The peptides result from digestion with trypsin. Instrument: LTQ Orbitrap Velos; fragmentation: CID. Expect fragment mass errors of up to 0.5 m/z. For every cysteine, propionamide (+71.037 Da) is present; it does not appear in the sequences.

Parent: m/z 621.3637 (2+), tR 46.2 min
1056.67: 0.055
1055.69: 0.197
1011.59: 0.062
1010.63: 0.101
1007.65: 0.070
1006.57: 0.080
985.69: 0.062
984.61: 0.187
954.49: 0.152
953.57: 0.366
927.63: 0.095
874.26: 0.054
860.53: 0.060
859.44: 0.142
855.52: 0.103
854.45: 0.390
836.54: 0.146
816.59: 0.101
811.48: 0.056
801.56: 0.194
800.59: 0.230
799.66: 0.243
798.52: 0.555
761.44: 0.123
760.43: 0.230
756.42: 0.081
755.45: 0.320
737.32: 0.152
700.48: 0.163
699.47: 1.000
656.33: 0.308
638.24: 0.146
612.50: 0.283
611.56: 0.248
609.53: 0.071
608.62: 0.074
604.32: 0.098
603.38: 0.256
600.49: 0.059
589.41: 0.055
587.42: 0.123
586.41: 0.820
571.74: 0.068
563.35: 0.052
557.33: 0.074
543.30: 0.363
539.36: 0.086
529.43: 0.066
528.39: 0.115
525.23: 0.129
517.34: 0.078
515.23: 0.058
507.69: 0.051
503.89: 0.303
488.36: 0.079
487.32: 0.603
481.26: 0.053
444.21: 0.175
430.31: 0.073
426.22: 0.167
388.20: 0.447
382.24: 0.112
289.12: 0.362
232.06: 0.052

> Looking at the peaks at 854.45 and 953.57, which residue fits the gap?
For a gap of 99.12, the match is valine (V), with residue mass 99.07.

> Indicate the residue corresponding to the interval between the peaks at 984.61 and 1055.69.
The difference is 71.08, which corresponds to alanine (A), residue mass 71.04.

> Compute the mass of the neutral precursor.
Computed: 1240.713 Da. Method: (m/z − 1.00728) × 2.

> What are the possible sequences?
#1 VSAGEVIVVVGGR (prob. 99%)

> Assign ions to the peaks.
232.06: y2 | 289.12: y3 | 388.20: y4 | 487.32: y5 | 586.41: y6 | 699.47: y7 | 798.52: y8 | 927.63: y9 | 984.61: y10 | 1055.69: y11 | 528.39: y11++ | 444.21: b5 | 543.30: b6 | 656.33: b7 | 755.45: b8 | 854.45: b9 | 953.57: b10 | 1010.63: b11 | 426.22: b5-H2O | 525.23: b6-H2O | 836.54: b9-H2O | 515.23: a6 | 612.50: precursor-H2O++ | 488.36: y5 iso1 | 587.42: y6 iso1 | 700.48: y7 iso1 | 756.42: b8 iso1 | 799.66: y8 iso1 | 855.52: b9 iso1 | 954.49: b10 iso1 | 985.69: y10 iso1 | 1011.59: b11 iso1 | 1056.67: y11 iso1

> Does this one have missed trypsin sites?
Zero.

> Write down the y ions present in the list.
y2, y3, y4, y5, y6, y7, y8, y9, y10 and y11.